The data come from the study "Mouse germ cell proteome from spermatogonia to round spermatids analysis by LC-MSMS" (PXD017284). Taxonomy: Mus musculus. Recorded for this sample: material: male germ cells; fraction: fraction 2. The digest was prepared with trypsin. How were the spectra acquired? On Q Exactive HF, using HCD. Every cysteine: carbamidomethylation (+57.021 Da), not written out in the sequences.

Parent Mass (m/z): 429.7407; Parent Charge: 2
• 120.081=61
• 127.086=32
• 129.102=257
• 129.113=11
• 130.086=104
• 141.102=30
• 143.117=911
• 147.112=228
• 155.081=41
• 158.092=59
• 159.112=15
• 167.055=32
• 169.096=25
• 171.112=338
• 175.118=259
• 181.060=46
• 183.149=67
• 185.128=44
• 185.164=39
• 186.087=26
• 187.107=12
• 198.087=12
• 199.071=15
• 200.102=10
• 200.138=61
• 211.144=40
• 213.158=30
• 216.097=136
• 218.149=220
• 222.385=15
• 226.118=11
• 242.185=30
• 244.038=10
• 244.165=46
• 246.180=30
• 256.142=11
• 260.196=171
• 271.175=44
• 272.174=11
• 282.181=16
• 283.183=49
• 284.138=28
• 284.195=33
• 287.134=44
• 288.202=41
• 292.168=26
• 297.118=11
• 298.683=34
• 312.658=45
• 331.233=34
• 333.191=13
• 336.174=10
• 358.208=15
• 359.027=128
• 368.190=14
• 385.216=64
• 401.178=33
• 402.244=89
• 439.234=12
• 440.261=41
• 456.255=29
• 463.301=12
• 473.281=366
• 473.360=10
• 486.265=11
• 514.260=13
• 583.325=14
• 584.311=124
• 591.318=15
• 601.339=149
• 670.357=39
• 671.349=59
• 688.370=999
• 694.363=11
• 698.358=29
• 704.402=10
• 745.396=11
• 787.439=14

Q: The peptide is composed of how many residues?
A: Its length is 8 residues.

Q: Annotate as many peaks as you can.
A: 129.11 (immonium R), 143.12 (a2), 158.09 (y1-NH3), 159.11 (internal VS-CO), 169.10 (internal VS-H2O), 171.11 (b2), 175.12 (y1), 186.09 (internal AN), 187.11 (internal VS), 198.09 (internal SQ-H2O), 200.10 (internal QA), 216.10 (internal SQ), 271.18 (y2-NH3), 287.13 (internal SQA), 288.20 (y2), 336.17 (y6-NH3^2+), 368.19 (b4-H2O), 385.22 (y3-NH3), 401.18 (internal SQAN), 402.24 (y3), 456.26 (y4-NH3), 473.28 (y4), 584.31 (y5-NH3), 601.34 (y5), 670.36 (y6-H2O), 671.35 (y6-NH3), 688.37 (y6), 787.44 (y7)

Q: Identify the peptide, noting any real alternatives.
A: AVSQANIR
Conf.: 99%
Competing matches: -

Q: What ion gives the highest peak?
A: The ion observed at m/z 688.370 is y6. It represents the last 6 residues (SQANIR), charge 1+.